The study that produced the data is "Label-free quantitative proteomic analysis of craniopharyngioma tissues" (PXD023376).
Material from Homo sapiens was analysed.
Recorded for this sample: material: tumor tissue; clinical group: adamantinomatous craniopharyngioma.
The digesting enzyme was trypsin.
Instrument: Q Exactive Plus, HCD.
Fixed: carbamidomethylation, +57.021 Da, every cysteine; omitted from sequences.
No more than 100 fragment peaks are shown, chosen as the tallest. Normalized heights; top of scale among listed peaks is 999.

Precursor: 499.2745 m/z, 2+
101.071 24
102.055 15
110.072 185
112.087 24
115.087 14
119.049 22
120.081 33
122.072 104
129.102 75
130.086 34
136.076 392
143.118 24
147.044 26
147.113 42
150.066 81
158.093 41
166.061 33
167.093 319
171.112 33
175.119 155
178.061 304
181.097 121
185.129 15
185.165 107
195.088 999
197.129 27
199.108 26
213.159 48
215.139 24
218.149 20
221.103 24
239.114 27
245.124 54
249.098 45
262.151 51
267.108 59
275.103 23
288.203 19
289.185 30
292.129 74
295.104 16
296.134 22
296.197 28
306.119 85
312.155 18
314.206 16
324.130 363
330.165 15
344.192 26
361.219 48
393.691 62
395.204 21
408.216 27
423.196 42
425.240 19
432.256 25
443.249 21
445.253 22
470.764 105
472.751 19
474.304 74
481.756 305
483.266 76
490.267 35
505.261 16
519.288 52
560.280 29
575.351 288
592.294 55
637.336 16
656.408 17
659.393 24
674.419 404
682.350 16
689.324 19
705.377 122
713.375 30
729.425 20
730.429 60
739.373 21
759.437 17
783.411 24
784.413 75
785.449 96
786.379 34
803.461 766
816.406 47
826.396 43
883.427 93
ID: GHEVTLVSR
Estimated confidence: 99%
Error: -0.8 ppm
Backbone bonds with an ion: 8 of 8
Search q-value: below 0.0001
From protein: Epimerase family protein SDR39U1 (SDR39U1, Q9NRG7)
Residues: 24-32
Protein's organism: Homo sapiens
Precursor neutral mass: 996.534 Da
Order not shown by the fragments: none
Identified fragments: immonium E 102.055 | immonium H 110.072 | immonium R-NH3 112.087 | y1-NH3 158.093 | a2 167.093 | y1 175.119 | internal LV-CO 185.165 | b2 195.088 | internal TL-H2O 197.129 | internal LV 213.159 | internal TL 215.139 | internal HE-CO 239.114 | y2-NH3 245.124 | internal HE-H2O 249.098 | y2 262.151 | internal HE 267.108 | a3 296.134 | internal VTL-H2O 296.197 | b3-H2O 306.119 | internal EVT-H2O 312.155 | internal VTL 314.206 | b3 324.130 | internal EVT 330.165 | y3-NH3 344.192 | y3 361.219 | a4 395.204 | b4 423.196 | internal EVTL 443.249 | y8++ 470.764 | y4 474.304 | precursor-H2O++ 490.267 | y5 575.351 | b6 637.336 | y6-H2O 656.408 | y6 674.419 | y7-H2O 785.449 | y7 803.461